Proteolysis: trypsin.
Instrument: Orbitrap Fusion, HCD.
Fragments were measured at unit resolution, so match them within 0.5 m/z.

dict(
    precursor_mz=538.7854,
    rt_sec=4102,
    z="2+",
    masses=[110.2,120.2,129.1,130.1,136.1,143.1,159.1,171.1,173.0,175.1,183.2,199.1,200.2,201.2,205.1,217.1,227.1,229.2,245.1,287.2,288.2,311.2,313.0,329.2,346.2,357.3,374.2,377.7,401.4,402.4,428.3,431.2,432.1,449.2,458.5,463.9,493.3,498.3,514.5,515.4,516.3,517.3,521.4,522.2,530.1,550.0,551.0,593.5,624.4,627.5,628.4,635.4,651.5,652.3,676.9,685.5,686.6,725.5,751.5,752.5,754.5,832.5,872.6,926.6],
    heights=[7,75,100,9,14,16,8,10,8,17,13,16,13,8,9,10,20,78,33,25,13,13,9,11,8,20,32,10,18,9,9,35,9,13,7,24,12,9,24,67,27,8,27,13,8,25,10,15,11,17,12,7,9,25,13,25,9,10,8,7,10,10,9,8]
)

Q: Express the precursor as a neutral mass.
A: (m/z − 1.00728) × 2 = 1075.556 Da.

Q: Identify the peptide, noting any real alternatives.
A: EDFGISAKPI
Confidence: secure

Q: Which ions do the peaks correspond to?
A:
F immonium	120.2
a2+	217.1
b2-H2O+	227.1
y2+	229.2
b2+	245.1
y3+	357.3
b3-H2O+	374.2
y4+	428.3
b4-H2O+	431.2
b4-H2O+ M+1	432.1
b4+	449.2
y5-NH3+	498.3
y5+	515.4
y5+ M+1	516.3
y6+	628.4
y7+	685.5
y7+ M+1	686.6
y8+	832.5

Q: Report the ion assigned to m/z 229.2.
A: m/z 229.2 is assigned as y2+, that is, the last 2 residues (PI), charge 1+.

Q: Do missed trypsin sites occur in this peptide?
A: No.

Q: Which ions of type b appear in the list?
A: b2 and b4.

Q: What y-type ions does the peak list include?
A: y2, y3, y4, y5, y6, y7 and y8.